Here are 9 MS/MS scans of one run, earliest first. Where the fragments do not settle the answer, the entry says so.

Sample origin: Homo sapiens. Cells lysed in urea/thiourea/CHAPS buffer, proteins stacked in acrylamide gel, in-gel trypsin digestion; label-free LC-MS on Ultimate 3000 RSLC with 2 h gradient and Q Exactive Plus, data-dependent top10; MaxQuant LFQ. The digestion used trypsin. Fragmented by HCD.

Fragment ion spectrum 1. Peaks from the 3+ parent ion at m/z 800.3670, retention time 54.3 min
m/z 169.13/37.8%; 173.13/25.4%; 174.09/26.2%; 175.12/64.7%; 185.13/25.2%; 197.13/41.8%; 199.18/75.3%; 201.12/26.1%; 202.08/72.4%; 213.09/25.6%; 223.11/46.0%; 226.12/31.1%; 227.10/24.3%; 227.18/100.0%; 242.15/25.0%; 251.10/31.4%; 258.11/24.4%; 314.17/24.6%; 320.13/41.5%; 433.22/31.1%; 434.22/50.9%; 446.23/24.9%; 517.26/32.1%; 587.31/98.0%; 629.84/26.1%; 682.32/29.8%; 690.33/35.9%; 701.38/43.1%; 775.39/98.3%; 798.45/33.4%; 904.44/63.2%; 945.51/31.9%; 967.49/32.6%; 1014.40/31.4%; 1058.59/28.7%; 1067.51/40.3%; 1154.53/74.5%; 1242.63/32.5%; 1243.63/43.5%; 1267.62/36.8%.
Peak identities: 174.09: a2 | 175.12: y1 | 202.08: b2 | 587.31: y5 | 775.39: y7 | 904.44: y8 | 1014.40: b9-18 | 1067.51: y9 | 1154.53: y10 | 1267.62: y11
Candidates, best first:
#1 NSVDEQEETVISYESTPEVSR at M+1 (90%)
Chemical formula: C99H156N26O43
Backbone bonds with an ion: 8 of 20
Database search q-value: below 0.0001
Precursor neutral mass: 2398.079 Da (M+1 peak)
Stretches of unproven order: N1-S2, V3-V10, S15-T16, P17-S20

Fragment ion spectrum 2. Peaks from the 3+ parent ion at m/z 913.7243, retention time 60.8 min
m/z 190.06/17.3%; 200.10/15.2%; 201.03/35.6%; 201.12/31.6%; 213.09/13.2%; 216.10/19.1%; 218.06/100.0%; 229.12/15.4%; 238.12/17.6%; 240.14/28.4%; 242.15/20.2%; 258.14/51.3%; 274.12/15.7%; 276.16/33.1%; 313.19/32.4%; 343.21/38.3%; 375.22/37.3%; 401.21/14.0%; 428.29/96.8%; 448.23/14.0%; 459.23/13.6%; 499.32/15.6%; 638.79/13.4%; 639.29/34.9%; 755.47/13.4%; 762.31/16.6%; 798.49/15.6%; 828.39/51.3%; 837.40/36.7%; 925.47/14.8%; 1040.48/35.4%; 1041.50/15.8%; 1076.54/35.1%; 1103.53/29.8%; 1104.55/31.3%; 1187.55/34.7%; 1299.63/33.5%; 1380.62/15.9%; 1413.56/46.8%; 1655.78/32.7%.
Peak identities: 190.06: a2 | 218.06: b2 | 258.14: y2-18 | 276.16: y2 | 375.22: y3 | 828.39: y15^2+ | 925.47: y9 | 1040.48: y10 | 1187.55: y11 | 1413.56: b13 | 1655.78: y15
Candidates, best first:
#1 GC[+57.0215]FGSSQNEDPSFHFDGSGYSVVEK at M+2 (85%)
Chemical formula: C118H165N31O43S
Backbone bonds with an ion: 8 of 24
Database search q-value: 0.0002
Precursor neutral mass: 2738.151 Da (M+2 peak)
Stretches of unproven order: G1-C2, F3-D10, P11-F13, G17-V22, E24-K25

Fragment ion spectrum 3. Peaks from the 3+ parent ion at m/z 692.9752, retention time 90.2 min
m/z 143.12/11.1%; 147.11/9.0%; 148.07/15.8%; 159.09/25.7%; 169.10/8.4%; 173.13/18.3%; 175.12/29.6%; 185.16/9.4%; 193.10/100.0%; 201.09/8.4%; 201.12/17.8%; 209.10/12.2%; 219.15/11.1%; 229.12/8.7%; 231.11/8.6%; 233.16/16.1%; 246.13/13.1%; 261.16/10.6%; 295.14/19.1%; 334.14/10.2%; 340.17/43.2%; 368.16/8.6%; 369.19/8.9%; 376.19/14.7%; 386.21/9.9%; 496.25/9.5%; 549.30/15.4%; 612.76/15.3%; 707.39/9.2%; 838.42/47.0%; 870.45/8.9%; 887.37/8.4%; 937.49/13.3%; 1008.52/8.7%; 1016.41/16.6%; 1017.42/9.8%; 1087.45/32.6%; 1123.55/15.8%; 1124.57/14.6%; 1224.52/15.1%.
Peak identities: 175.12: y1 | 193.10: a2 | 340.17: a3 | 368.16: b3 | 612.76: y9^2+ | 887.37: y6 | 1016.41: y7 | 1087.45: y8 | 1224.52: y9
Candidates, best first:
#1 GYFVSIDAHAEEC[+57.0215]FFER (90%)
Chemical formula: C94H129N23O29S
Backbone bonds with an ion: 6 of 16
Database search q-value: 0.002
Precursor neutral mass: 2075.904 Da
Stretches of unproven order: G1-F3, V4-A8, E12-E16

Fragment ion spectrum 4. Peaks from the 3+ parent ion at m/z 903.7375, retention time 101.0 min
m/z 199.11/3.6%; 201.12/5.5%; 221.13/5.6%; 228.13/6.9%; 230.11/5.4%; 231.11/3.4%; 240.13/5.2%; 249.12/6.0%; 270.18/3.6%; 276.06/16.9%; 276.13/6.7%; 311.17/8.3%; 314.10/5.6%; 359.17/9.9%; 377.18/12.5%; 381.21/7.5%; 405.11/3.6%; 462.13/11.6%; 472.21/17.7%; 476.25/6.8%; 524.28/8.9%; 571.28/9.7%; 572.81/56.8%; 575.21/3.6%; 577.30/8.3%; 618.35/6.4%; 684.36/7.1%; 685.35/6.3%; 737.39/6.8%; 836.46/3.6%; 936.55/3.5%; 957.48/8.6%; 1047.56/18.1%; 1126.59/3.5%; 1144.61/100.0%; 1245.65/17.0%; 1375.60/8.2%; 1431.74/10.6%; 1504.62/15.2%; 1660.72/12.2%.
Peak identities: 270.18: internal GIV | 276.06: b2 | 405.11: b3 | 462.13: b4 | 472.21: y3 | 571.28: y4 | 575.21: b5 | 684.36: y5 | 957.48: y7 | 1375.60: y10 | 1504.62: y11 | 1660.72: y13
Candidates, best first:
#1 DC[+57.0215]EGIVVFQGVEC[+57.0215]EEC[+57.0215]LLVC[+57.0215]HR at M+1 (98%)
Chemical formula: C112H178N32O38S4
Backbone bonds with an ion: 11 of 21
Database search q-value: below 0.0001
Precursor neutral mass: 2708.191 Da (M+1 peak)
Stretches of unproven order: D1-C2, V6-Q9, G10-V11, C13-E15, C16-L17, C20-R22

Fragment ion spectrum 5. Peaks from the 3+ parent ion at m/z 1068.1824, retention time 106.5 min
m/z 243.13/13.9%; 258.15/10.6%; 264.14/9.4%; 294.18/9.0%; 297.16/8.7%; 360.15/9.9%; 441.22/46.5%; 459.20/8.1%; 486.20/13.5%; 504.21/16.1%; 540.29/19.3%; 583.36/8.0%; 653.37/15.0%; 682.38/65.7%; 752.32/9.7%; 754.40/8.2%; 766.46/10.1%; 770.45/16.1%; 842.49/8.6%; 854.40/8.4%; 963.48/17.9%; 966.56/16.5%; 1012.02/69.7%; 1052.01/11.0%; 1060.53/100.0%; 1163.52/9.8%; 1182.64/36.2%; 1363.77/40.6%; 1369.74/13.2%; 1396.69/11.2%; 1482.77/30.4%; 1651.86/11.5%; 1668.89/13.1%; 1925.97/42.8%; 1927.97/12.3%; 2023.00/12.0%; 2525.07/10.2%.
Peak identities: 243.13: internal LE | 258.15: internal GSL | 360.15: b3-18 | 441.22: y3 | 504.21: b5-18 | 540.29: y4 | 653.37: y5 | 752.32: internal PPPC[+57.0215]WN | 766.46: y6 | 963.48: y16^2+ | 966.56: y8 | 1012.02: y17^2+ | 1052.01: y18-17^2+ | 1060.53: y18^2+ | 1182.64: y10 | 1482.77: y13 | 1651.86: y14-17 | 1668.89: y14 | 1925.97: y16 | 2023.00: y17
Candidates, best first:
#1 ETFGSLEETSPPPC[+57.0215]WNSVTDSLLLVHER at M+2 (90%)
Chemical formula: C140H214N36O48S
Backbone bonds with an ion: 11 of 27
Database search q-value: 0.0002
Precursor neutral mass: 3201.525 Da (M+2 peak)
Stretches of unproven order: E1-S10, P13-C14, N16-V18, T19-D20, S21-L22, H26-R28

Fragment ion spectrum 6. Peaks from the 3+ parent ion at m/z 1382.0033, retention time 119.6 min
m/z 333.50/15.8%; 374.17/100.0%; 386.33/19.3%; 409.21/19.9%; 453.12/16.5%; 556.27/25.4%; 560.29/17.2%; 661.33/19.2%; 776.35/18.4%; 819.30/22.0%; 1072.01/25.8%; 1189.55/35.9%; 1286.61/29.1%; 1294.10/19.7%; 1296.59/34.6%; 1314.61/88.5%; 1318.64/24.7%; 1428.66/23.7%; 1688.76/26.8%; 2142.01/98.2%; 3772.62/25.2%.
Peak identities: 374.17: internal PEF | 661.33: y5 | 776.35: y6 | 1189.55: y10 | 1296.59: b12-18 | 1314.61: b12 | 1428.66: y12-17 | 1688.76: y14 | 2142.01: y19
Candidates, best first:
#1 DLDQDGDKQLSVPEFISLPVGTVENQQGQDIDDNWVK at M+2 (60%)
Precursor neutral mass: 4142.988 Da (M+2 peak)

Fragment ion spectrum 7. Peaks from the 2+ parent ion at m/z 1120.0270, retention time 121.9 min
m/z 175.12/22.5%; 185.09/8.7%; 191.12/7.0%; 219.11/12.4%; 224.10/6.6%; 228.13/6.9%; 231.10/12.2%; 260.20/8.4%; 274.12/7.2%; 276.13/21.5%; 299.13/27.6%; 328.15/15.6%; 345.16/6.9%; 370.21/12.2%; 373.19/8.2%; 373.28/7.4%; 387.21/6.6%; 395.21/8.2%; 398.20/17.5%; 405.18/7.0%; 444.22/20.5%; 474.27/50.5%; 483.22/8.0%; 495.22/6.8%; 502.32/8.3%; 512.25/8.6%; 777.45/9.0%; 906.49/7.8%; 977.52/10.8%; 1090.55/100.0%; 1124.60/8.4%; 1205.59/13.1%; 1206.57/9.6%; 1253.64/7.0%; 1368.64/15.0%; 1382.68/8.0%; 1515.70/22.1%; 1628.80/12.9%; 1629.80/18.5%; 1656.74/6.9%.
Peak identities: 260.20: y2 | 373.28: y3 | 502.32: y4 | 777.45: y6 | 906.49: y7 | 977.52: y8 | 1124.60: y9 | 1253.64: y10 | 1382.68: y11 | 1656.74: y13
Candidates, best first:
#1 [+43.0058]-AAPSGGVNC[+57.0215]EEFAEFQELLK (35%)
Precursor neutral mass: 2238.039 Da

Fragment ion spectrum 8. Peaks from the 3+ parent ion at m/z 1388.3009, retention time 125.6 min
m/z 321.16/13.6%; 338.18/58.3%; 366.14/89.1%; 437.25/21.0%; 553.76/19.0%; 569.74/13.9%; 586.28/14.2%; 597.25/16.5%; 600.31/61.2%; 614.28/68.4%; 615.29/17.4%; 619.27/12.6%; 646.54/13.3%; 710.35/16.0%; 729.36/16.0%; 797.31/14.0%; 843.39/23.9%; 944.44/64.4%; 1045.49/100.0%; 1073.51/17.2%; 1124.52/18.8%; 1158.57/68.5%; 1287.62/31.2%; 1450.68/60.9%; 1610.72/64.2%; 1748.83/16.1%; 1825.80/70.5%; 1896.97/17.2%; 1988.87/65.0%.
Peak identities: 321.16: y2-17 | 338.18: y2 | 437.25: y3 | 586.28: a5 | 597.25: b5-17 | 600.31: y4 | 614.28: b5 | 729.36: y5 | 843.39: y6 | 944.44: y7 | 1045.49: y8 | 1158.57: y9 | 1287.62: y10 | 1450.68: y11 | 1610.72: y12 | 1825.80: y14 | 1988.87: y15
Candidates, best first:
#1 NLEQEISFDFGPNGEFAYLYSQC[+57.0215]YELTTNEYVYR at M+3 (70%)
#2 NLEQEISFDFGPN[+0.9840]GEFAYLYSQC[+57.0215]YELTTNEYVYR at M+2 (20%)
Precursor neutral mass: 4161.881 Da (M+3 peak)

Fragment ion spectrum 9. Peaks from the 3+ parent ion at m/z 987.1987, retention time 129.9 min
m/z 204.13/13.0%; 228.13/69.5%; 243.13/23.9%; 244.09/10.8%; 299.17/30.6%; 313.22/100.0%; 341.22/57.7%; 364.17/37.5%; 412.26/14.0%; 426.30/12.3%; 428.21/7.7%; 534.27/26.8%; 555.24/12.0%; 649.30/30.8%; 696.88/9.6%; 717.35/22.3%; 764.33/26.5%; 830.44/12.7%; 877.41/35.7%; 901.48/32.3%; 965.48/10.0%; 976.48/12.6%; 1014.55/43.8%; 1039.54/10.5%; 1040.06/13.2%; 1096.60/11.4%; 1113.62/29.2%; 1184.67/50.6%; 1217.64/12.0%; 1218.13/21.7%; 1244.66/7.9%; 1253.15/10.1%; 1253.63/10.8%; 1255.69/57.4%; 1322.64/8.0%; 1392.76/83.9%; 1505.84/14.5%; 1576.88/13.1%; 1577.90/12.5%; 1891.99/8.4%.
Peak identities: 228.13: b3 | 243.13: internal EL | 244.09: internal NE | 299.17: internal AIN | 313.22: a4 | 341.22: b4 | 412.26: internal IAIN | 428.21: internal AINE | 696.88: y13^2+ | 717.35: y6 | 830.44: y7 | 901.48: y8 | 1014.55: y9 | 1039.54: y20^2+ | 1096.60: y10-17 | 1113.62: y10 | 1184.67: y11 | 1218.13: y23^2+ | 1244.66: y24-18^2+ | 1253.63: y24^2+ | 1255.69: y12 | 1392.76: y13 | 1505.84: y14 | 1576.88: y15 | 1891.99: y18
Candidates, best first:
#1 IGGILAN[+0.9840]ELSVDEAALHAAVIAINEAIDR (50%)
#2 IGGILANELSVDEAALHAAVIAINEAIDR at M+1 (45%)
Precursor neutral mass: 2958.574 Da